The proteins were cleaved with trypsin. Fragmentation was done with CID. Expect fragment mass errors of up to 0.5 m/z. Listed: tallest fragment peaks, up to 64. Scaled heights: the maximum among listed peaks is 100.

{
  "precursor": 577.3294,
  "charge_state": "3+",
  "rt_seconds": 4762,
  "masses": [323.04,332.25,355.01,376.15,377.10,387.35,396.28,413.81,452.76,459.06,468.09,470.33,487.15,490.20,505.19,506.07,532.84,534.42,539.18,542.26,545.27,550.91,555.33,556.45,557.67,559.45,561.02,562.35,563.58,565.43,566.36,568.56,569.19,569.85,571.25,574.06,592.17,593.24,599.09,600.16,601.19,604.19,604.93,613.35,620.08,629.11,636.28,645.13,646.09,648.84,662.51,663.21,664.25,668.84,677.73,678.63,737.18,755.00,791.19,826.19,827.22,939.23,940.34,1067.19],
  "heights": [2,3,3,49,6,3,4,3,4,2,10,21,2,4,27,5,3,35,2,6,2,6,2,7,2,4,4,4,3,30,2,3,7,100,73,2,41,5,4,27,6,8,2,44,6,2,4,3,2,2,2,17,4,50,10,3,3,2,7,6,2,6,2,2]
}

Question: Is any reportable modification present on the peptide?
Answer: Yes, it is modified: a TMT 6/10/11-plex tag on the N-terminus and a TMT 6/10/11-plex tag on K12.

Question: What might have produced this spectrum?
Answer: [+229.1629]-AEGIPELQASEK[+229.1629] (prob. 99%)

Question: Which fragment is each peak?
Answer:
- 376.15: y(1)
- 377.10: y(1) iso1
- 452.76: y(6)²⁺
- 459.06: a(3)
- 470.33: b(7)²⁺
- 505.19: y(2)
- 506.07: y(2) iso1
- 534.42: b(8)²⁺
- 565.43: y(8)²⁺
- 569.85: b(9)²⁺
- 571.25: precursor-H2O³⁺
- 592.17: y(3)
- 593.24: y(3) iso1
- 600.16: b(4)
- 601.19: b(4) iso1
- 613.35: b(10)²⁺
- 663.21: y(4)
- 664.25: y(4) iso1
- 668.84: b(11)-H2O²⁺
- 677.73: b(11)²⁺
- 791.19: y(5)
- 826.19: b(6)
- 827.22: b(6) iso1

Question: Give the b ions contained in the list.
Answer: b4, b6, b7, b8, b9, b10 and b11.

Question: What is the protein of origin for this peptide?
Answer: G protein-regulated inducer of neurite outgrowth 1 (Gprin1, Q3UNH4), residues 531 to 542.